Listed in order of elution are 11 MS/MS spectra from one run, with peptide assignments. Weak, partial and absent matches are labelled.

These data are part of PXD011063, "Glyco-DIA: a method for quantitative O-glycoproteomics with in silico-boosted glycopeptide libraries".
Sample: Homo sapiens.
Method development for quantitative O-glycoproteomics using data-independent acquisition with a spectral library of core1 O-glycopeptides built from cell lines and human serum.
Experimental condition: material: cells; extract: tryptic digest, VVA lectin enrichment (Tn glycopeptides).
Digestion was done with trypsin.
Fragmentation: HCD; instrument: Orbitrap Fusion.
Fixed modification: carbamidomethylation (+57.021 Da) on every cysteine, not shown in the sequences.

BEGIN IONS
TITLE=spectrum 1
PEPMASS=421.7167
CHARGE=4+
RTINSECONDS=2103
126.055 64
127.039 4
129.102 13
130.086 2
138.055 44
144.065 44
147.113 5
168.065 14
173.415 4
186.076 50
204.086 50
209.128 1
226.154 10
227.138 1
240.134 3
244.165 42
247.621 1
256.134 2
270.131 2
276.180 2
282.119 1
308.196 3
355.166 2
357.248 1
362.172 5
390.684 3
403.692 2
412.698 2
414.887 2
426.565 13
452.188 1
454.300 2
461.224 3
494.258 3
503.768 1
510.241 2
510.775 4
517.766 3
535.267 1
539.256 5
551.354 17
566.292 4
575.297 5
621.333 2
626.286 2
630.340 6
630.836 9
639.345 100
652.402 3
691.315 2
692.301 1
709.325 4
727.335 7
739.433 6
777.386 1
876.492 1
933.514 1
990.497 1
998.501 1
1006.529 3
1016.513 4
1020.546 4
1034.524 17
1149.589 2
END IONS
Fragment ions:
m/z 147.113: y1 +K
m/z 244.165: y2 +P
m/z 357.248: y3 +L
m/z 454.300: y4 +P
m/z 551.354: y5 +P
m/z 276.180: y5²⁺
m/z 652.402: y6 +T
m/z 739.433: y7 +S
m/z 876.492: y8 +H
m/z 933.514: y9 +G
m/z 1020.546: y10 +S
m/z 510.775: y10²⁺
m/z 1149.589: y11 +E
m/z 575.297: y11²⁺
m/z 539.256: b5
m/z 270.131: b5²⁺
m/z 626.286: b6 +S
m/z 727.335: b7 +T
m/z 412.698: b8²⁺ +P
m/z 461.224: b9²⁺ +P
m/z 1034.524: b10 +L
m/z 517.766: b10²⁺
m/z 566.292: b11²⁺ +P
m/z 129.102: y1-H2O
m/z 130.086: y1-NH3
m/z 226.154: y2-H2O
m/z 227.138: y2-NH3
m/z 240.134: b2-H2O
m/z 709.325: b7-H2O
m/z 355.166: b7-H2O²⁺
m/z 403.692: b8-H2O²⁺
m/z 1016.513: b10-H2O
m/z 1006.529: a10
m/z 138.055: ox HexNAc fragment
m/z 144.065: ox HexNAc fragment
m/z 168.065: ox HexNAc-2H2O
m/z 186.076: ox HexNAc-H2O
m/z 204.086: ox HexNAc
m/z 426.565: Y0³⁺
m/z 494.258: Y1³⁺
m/z 639.345: Y0²⁺
m/z 282.119: int SGH
m/z 308.196: int PPL
Top hit: KESGHSTPPLPK, carrying O-linked sugar of composition HexNAc2 (+406.159 Da) at an undetermined site
P(correct): 0.90

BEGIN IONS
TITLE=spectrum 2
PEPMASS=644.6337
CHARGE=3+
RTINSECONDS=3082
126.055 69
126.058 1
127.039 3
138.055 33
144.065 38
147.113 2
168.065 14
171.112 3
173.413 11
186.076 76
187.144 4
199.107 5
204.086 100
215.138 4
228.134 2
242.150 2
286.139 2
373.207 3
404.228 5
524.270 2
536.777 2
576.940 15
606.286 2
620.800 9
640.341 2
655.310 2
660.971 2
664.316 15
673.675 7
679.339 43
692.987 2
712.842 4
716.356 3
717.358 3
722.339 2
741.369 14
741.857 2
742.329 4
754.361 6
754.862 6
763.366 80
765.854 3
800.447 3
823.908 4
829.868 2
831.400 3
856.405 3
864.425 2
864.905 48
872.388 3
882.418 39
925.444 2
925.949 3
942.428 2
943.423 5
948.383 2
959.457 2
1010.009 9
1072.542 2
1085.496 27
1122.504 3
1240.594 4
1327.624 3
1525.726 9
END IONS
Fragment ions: no assignments
Top hit: unidentified

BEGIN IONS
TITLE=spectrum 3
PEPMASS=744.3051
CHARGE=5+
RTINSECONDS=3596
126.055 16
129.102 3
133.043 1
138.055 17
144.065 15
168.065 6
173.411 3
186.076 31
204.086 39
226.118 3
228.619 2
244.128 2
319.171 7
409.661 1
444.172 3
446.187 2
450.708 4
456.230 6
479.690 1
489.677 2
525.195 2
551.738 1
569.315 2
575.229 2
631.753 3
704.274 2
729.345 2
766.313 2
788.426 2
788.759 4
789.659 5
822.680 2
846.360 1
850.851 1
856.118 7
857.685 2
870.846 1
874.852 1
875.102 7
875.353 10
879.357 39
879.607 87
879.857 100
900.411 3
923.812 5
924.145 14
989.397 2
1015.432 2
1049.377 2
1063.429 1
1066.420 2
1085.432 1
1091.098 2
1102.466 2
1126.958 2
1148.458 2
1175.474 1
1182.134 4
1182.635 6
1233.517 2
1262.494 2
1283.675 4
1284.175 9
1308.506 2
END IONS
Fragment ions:
m/z 319.171: y3 +GSR
m/z 456.230: y4 +H
m/z 228.619: y4²⁺
m/z 569.315: y5 +I
m/z 729.345: y6 +C
m/z 900.411: y8 +GN
m/z 450.708: y8²⁺
m/z 1015.432: y9 +D
m/z 1102.466: y10 +S
m/z 551.738: y10²⁺
m/z 1262.494: y11 +C
m/z 631.753: y11²⁺
m/z 789.659: y20³⁺
m/z 1233.517: y21²⁺ +V
m/z 822.680: y21³⁺
m/z 846.360: y22³⁺ +A
m/z 1091.098: y28³⁺
m/z 244.128: b2 +DK
m/z 446.187: b4 +SD
m/z 575.229: b5 +E
m/z 704.274: b6 +E
m/z 409.661: b7²⁺ +N
m/z 489.677: b8²⁺ +C
m/z 1049.377: b9 +A
m/z 525.195: b9²⁺
m/z 1148.458: b10 +V
m/z 989.397: b17²⁺
m/z 1126.958: b19²⁺ +FQ
m/z 1085.432: y10-NH3
m/z 1175.474: y20-NH3²⁺
m/z 226.118: b2-H2O
m/z 138.055: ox HexNAc fragment
m/z 144.065: ox HexNAc fragment
m/z 168.065: ox HexNAc-2H2O
m/z 186.076: ox HexNAc-H2O
m/z 204.086: ox HexNAc
m/z 879.357: Y0⁴⁺
m/z 133.043: imm. C(cam)
m/z 879.607: Y0⁴⁺ M+1
m/z 879.857: Y0⁴⁺ M+2
Top hit: DKSDEENCAVATCRPDEFQCSDGNCIHGSR + O-linked sugar of composition HexNAc1 (+203.079 Da) (site open)
P(correct): 0.90

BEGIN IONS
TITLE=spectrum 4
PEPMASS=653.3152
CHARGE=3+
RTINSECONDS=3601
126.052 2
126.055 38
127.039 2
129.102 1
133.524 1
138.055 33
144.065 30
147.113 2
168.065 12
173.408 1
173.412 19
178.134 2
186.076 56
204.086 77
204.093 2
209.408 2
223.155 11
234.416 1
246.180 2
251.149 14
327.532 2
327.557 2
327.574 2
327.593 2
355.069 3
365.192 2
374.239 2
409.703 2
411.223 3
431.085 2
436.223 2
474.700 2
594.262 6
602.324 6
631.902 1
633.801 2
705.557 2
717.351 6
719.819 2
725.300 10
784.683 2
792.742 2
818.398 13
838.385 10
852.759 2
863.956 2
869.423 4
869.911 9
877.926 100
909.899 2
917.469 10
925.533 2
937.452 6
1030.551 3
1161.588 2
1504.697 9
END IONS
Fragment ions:
m/z 147.113: y1 +K
m/z 246.180: y2 +V
m/z 374.239: y4 +GA
m/z 602.324: y6 +NN
m/z 717.351: y7 +D
m/z 818.398: y8 +T
m/z 409.703: y8²⁺
m/z 917.469: y9 +V
m/z 1030.551: y10 +I
m/z 1161.588: y11 +M
m/z 1504.697: y14 +NND
m/z 251.149: b2 +HI
m/z 365.192: b3 +N
m/z 594.262: b5 +ND
m/z 725.300: b6 +M
m/z 838.385: b7 +I
m/z 937.452: b8 +V
m/z 719.819: b13²⁺
m/z 129.102: y1-H2O
m/z 223.155: a2
m/z 138.055: ox HexNAc fragment
m/z 144.065: ox HexNAc fragment
m/z 168.065: ox HexNAc-2H2O
m/z 186.076: ox HexNAc-H2O
m/z 204.086: ox HexNAc
m/z 877.926: Y0²⁺
Top hit: HINNDMIVT[Glycan:O-HexNAc1]DNNGAVK
P(correct): 0.90
Modifications: O-linked sugar of composition HexNAc1 on T9 | Precursor mass error: +1.4 ppm

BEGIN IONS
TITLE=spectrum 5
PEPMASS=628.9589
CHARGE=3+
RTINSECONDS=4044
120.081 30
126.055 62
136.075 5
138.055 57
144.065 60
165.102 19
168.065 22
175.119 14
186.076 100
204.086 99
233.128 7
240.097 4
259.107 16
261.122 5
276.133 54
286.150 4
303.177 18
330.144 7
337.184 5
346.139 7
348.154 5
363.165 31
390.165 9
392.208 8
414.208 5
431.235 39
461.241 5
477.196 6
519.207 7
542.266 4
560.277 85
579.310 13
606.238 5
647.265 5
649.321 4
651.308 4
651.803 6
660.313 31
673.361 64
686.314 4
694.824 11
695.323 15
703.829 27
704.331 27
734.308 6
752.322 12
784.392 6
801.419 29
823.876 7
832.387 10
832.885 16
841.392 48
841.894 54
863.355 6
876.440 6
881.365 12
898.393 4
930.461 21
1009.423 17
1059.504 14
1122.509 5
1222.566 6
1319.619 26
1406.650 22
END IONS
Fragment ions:
m/z 175.119: y1 +R
m/z 303.177: y2 +Q
m/z 431.235: y3 +Q
m/z 560.277: y4 +E
m/z 673.361: y5 +L
m/z 337.184: y5²⁺
m/z 801.419: y6 +Q
m/z 930.461: y7 +E
m/z 1059.504: y8 +E
m/z 1222.566: y9 +Y
m/z 1319.619: y10 +P
m/z 660.313: y10²⁺
m/z 1406.650: y11 +S
m/z 703.829: y11²⁺
m/z 276.133: b2 +FQ
m/z 363.165: b3 +S
m/z 752.322: b6 +PYE
m/z 881.365: b7 +E
m/z 1009.423: b8 +Q
m/z 1122.509: b9 +L
m/z 286.150: y2-NH3
m/z 414.208: y3-NH3
m/z 542.266: y4-H2O
m/z 784.392: y6-NH3
m/z 392.208: y6-H2O²⁺
m/z 651.308: y10-H2O²⁺
m/z 651.803: y10-NH3²⁺
m/z 694.824: y11-H2O²⁺
m/z 259.107: b2-NH3
m/z 346.139: b3-NH3
m/z 734.308: b6-H2O
m/z 863.355: b7-H2O
m/z 138.055: ox HexNAc fragment
m/z 144.065: ox HexNAc fragment
m/z 168.065: ox HexNAc-2H2O
m/z 186.076: ox HexNAc-H2O
m/z 204.086: ox HexNAc
m/z 841.392: Y0²⁺
m/z 233.128: int PY-CO
m/z 261.122: int PY
m/z 330.144: int SPY-H2O
m/z 348.154: int SPY
m/z 390.165: int PYE
m/z 477.196: int SPYE
m/z 519.207: int PYEE
m/z 647.265: int PYEEQ
m/z 120.081: imm. F
m/z 136.075: imm. Y
m/z 695.323: y11-H2O²⁺ M+1
m/z 704.331: y11²⁺ M+1
m/z 841.894: Y0²⁺ M+1
Top hit: FQS[Glycan:O-HexNAc1]PYEEQLEQQR
P(correct): 0.90
Modifications: O-linked sugar of composition HexNAc1 on S3 | Precursor mass error: +0.6 ppm

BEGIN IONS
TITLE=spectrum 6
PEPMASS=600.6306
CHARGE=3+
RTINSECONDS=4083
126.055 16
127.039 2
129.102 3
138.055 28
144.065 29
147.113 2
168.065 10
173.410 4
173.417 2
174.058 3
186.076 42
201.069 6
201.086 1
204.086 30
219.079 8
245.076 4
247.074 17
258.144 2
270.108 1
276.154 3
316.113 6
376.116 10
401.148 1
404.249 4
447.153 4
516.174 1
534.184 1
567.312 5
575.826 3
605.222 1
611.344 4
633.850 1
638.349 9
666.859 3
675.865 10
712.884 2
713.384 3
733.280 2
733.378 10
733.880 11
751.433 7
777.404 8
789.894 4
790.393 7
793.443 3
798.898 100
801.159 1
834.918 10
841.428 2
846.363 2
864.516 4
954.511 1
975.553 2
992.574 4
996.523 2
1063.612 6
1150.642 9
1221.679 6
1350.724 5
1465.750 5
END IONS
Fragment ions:
m/z 147.113: y1 +K
m/z 276.154: y2 +E
m/z 404.249: y3 +K
m/z 567.312: y4 +Y
m/z 638.349: y5 +A
m/z 751.433: y6 +L
m/z 864.516: y7 +L
m/z 992.574: y8 +Q
m/z 1063.612: y9 +A
m/z 1150.642: y10 +S
m/z 575.826: y10²⁺
m/z 1221.679: y11 +A
m/z 611.344: y11²⁺
m/z 1350.724: y12 +E
m/z 675.865: y12²⁺
m/z 1465.750: y13 +D
m/z 733.378: y13²⁺
m/z 247.074: b2 +MD
m/z 376.116: b3 +E
m/z 447.153: b4 +A
m/z 534.184: b5 +S
m/z 605.222: b6 +A
m/z 733.280: b7 +Q
m/z 846.363: b8 +L
m/z 129.102: y1-H2O
m/z 258.144: y2-H2O
m/z 975.553: y8-NH3
m/z 666.859: y12-H2O²⁺
m/z 516.174: b5-H2O
m/z 219.079: a2
m/z 138.055: ox HexNAc fragment
m/z 144.065: ox HexNAc fragment
m/z 168.065: ox HexNAc-2H2O
m/z 186.076: ox HexNAc-H2O
m/z 204.086: ox HexNAc
m/z 798.898: Y0²⁺
m/z 201.086: int EA
m/z 245.076: int DE
m/z 316.113: int DEA
m/z 733.880: y13²⁺ M+1
Top hit: MDEAS[Glycan:O-HexNAc1]AQLLAYKEK
P(correct): 0.90
Modifications: O-linked sugar of composition HexNAc1 on S5 | Precursor mass error: +2.3 ppm

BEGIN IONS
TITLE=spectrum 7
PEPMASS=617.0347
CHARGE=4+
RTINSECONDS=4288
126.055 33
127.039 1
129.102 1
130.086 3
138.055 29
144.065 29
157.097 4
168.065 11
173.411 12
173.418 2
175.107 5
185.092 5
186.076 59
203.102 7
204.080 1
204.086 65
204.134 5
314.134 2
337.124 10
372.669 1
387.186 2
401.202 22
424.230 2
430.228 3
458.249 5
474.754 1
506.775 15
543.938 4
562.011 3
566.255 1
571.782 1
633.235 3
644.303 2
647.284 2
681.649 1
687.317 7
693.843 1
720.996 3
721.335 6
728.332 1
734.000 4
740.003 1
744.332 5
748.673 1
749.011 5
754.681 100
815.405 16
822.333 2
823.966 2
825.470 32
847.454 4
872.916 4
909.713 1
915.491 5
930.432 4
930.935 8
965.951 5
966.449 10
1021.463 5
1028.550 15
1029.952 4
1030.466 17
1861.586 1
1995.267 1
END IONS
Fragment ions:
m/z 204.134: y2 +GK
m/z 430.228: y4 +PE
m/z 647.284: y6 +GC
m/z 744.332: y7 +P
m/z 372.669: y7²⁺
m/z 571.782: y10²⁺ +REL
m/z 815.405: y14²⁺
m/z 543.938: y14³⁺
m/z 872.916: y15²⁺ +D
m/z 930.432: y16²⁺ +D
m/z 965.951: y17²⁺ +A
m/z 644.303: y17³⁺
m/z 1030.466: y18²⁺ +E
m/z 687.317: y18³⁺
m/z 720.996: y19³⁺ +T
m/z 203.102: b2 +TT
m/z 633.235: b6
m/z 1029.952: b18²⁺
m/z 129.102: y1-H2O
m/z 130.086: y1-NH3
m/z 185.092: b2-H2O
m/z 314.134: b3-H2O
m/z 175.107: a2
m/z 138.055: ox HexNAc fragment
m/z 144.065: ox HexNAc fragment
m/z 168.065: ox HexNAc-2H2O
m/z 186.076: ox HexNAc-H2O
m/z 204.086: ox HexNAc
m/z 754.681: Y0³⁺
m/z 721.335: y19³⁺ M+1
m/z 930.935: y16²⁺ M+1
m/z 966.449: y17²⁺ M+1
Top hit: TTEADDPFKDRELPGCPEGK + O-linked sugar of composition HexNAc1 (+203.079 Da) (site open)
P(correct): 0.90

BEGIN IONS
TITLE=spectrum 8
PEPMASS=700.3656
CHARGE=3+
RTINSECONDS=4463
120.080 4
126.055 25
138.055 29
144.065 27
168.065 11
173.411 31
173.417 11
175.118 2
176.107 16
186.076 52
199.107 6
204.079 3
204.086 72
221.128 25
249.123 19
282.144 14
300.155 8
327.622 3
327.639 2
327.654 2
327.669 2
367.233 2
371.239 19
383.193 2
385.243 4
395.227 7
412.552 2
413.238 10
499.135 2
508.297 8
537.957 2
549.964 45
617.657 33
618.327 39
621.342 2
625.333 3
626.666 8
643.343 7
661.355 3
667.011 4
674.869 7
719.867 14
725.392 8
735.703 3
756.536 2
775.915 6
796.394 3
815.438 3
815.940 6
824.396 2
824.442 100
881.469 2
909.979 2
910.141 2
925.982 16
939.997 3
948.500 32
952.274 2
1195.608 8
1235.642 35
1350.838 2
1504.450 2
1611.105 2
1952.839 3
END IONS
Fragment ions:
m/z 175.118: y1 +R
m/z 371.239: y3 +PV
m/z 508.297: y4 +H
m/z 1235.642: y11
m/z 618.327: y11²⁺
m/z 674.869: y12²⁺ +L
m/z 725.392: y13²⁺ +T
m/z 775.915: y14²⁺ +T
m/z 824.442: y15²⁺ +P
m/z 549.964: y15³⁺
m/z 249.123: b2 +FT
m/z 661.355: b6
m/z 815.438: y15-H2O²⁺
m/z 643.343: b6-H2O
m/z 221.128: a2
m/z 138.055: ox HexNAc fragment
m/z 144.065: ox HexNAc fragment
m/z 168.065: ox HexNAc-2H2O
m/z 186.076: ox HexNAc-H2O
m/z 204.086: ox HexNAc
m/z 948.500: Y0²⁺
m/z 199.107: int TP
m/z 282.144: int TPT-H2O
m/z 300.155: int TPT
m/z 413.238: int PTTL
m/z 120.080: imm. F
m/z 815.940: y15-H2O²⁺ M+1
Top hit: FTPTTLPTSQNSIHPVR + O-linked sugar of composition HexNAc1 (+203.079 Da) (site open)
P(correct): 0.90

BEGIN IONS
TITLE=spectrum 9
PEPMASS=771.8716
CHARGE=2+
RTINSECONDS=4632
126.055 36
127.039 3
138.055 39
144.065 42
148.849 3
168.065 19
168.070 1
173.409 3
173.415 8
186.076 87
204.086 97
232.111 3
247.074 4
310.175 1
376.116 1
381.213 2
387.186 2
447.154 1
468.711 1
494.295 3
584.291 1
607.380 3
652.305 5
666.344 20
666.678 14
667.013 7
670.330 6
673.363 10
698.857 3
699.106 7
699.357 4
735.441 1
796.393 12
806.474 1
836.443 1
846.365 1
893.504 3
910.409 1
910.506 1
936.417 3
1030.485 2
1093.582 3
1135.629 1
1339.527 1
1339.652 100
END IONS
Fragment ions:
m/z 310.175: y2 +YK
m/z 381.213: y3 +A
m/z 494.295: y4 +L
m/z 607.380: y5 +L
m/z 735.441: y6 +Q
m/z 806.474: y7 +A
m/z 893.504: y8 +S
m/z 1093.582: y10 +EA
m/z 247.074: b2 +MD
m/z 376.116: b3 +E
m/z 447.154: b4 +A
m/z 846.365: b8
m/z 1030.485: b10 +LA
m/z 138.055: ox HexNAc fragment
m/z 144.065: ox HexNAc fragment
m/z 168.065: ox HexNAc-2H2O
m/z 186.076: ox HexNAc-H2O
m/z 204.086: ox HexNAc
m/z 670.330: Y0²⁺
m/z 1339.652: Y0
Top hit: MDEAS[Glycan:O-HexNAc1]AQLLAYK
P(correct): 0.90
Modifications: O-linked sugar of composition HexNAc1 on S5 | Precursor mass error: +0.2 ppm

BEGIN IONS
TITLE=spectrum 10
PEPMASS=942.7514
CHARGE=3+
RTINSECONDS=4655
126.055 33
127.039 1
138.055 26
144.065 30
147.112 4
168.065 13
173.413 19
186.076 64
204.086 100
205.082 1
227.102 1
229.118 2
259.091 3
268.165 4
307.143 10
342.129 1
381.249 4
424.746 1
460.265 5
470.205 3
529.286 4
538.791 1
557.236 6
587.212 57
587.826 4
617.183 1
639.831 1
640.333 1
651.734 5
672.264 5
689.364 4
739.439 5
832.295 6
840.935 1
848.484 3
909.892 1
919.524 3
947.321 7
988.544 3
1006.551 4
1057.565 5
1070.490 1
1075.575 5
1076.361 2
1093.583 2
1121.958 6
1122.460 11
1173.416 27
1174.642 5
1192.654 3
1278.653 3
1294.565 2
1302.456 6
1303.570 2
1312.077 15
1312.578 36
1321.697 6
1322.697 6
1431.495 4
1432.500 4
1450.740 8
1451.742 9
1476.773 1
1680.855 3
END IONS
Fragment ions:
m/z 147.112: y1 +K
m/z 307.143: y2 +C
m/z 470.205: y3 +Y
m/z 557.236: y4 +S
m/z 672.264: y5 +D
m/z 832.295: y6 +C
m/z 947.321: y7 +D
m/z 1076.361: y8 +E
m/z 1173.416: y9 +P
m/z 587.212: y9²⁺
m/z 1302.456: y10 +E
m/z 651.734: y10²⁺
m/z 1431.495: y11 +E
m/z 1121.958: y20²⁺
m/z 381.249: b4
m/z 848.484: b9
m/z 919.524: b10 +A
m/z 1006.551: b11 +S
m/z 1093.583: b12 +S
m/z 1192.654: b13 +V
m/z 1321.697: b14 +E
m/z 1450.740: b15 +E
m/z 988.544: b11-H2O
m/z 1075.575: b12-H2O
m/z 1174.642: b13-H2O
m/z 138.055: ox HexNAc fragment
m/z 144.065: ox HexNAc fragment
m/z 168.065: ox HexNAc-2H2O
m/z 186.076: ox HexNAc-H2O
m/z 204.086: ox HexNAc
m/z 1312.077: Y0²⁺
m/z 227.102: int EP
m/z 229.118: int VE
m/z 259.091: int EE
m/z 268.165: int PVA
m/z 342.129: int PED
m/z 617.183: int PEDCD
m/z 1122.460: y20²⁺ M+1
m/z 1312.578: Y0²⁺ M+1
m/z 1322.697: b14 M+1
m/z 1432.500: y11 M+1
m/z 1451.742: b15 M+1
Top hit: IPVAPPTTAASSVEEPEDCDSYCK with O-linked sugar of composition HexNAc1 (+203.079 Da) (unlocalised)
P(correct): 0.90

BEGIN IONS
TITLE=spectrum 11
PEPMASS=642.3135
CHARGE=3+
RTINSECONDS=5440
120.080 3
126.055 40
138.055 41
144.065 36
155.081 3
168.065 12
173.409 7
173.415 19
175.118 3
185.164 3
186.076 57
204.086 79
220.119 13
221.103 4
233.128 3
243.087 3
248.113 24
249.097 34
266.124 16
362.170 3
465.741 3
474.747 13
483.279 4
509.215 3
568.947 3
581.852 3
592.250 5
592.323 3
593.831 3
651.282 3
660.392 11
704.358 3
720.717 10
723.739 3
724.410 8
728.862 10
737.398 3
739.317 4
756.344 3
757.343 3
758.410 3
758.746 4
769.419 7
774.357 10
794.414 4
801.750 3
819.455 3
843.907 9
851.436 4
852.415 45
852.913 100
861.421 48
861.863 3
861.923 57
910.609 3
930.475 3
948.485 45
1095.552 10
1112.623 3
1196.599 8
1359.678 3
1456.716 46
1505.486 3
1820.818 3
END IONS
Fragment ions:
m/z 175.118: y1 +R
m/z 737.398: y7
m/z 794.414: y8 +G
m/z 851.436: y9 +G
m/z 948.485: y10 +P
m/z 474.747: y10²⁺
m/z 1095.552: y11 +F
m/z 1196.599: y12 +T
m/z 1359.678: y13 +Y
m/z 1456.716: y14 +P
m/z 728.862: y14²⁺
m/z 266.124: b2 +QH
m/z 774.357: b6
m/z 930.475: y10-H2O
m/z 465.741: y10-H2O²⁺
m/z 248.113: b2-H2O
m/z 249.097: b2-NH3
m/z 509.215: b4-NH3
m/z 756.344: b6-H2O
m/z 138.055: ox HexNAc fragment
m/z 144.065: ox HexNAc fragment
m/z 168.065: ox HexNAc-2H2O
m/z 186.076: ox HexNAc-H2O
m/z 204.086: ox HexNAc
m/z 861.421: Y0²⁺
m/z 155.081: int PG
m/z 362.170: int PYT
m/z 120.080: imm. F
m/z 861.923: Y0²⁺ M+1
Top hit: QHPYTFPGGSGTVFAR with O-linked sugar of composition HexNAc1 (+203.079 Da); the site is not settled
P(correct): 0.90